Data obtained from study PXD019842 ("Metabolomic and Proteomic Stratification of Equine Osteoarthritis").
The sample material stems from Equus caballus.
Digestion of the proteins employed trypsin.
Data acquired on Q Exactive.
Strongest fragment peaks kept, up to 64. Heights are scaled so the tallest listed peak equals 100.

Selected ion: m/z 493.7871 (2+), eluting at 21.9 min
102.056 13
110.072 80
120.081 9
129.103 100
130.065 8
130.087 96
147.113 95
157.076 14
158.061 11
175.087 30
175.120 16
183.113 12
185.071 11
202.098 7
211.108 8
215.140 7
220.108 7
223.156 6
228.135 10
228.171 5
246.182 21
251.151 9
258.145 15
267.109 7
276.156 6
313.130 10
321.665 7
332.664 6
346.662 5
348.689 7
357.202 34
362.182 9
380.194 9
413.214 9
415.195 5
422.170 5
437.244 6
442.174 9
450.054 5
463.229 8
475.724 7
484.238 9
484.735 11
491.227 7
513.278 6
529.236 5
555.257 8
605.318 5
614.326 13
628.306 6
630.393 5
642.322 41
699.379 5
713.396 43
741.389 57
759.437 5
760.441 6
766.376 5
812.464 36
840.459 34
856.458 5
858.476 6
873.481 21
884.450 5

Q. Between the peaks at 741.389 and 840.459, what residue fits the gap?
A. Difference 99.070, in line with valine (V) (residue mass 99.068).

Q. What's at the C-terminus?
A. Lysine, symbol K.

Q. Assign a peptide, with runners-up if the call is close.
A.
* LNEREVVK: confident, 99%

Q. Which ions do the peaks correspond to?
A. 102.056 is immonium E, 129.103 is y(1)-H2O, 130.087 is y(1)-NH3, 147.113 is y(1), 211.108 is b(2)-NH3, 228.135 is b(2), 228.171 is y(2)-H2O, 246.182 is y(2), 321.665 is b(5)++, 415.195 is internal ERE, 437.244 is y(7)++, 513.278 is b(4), 529.236 is internal NERE, 614.326 is a(5), 630.393 is y(5), 642.322 is b(5), 713.396 is a(6), 741.389 is b(6), 759.437 is y(6), 812.464 is a(7), 840.459 is b(7), 856.458 is y(7)-NH3, 873.481 is y(7)

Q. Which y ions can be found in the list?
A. y1, y2, y5, y6 and y7.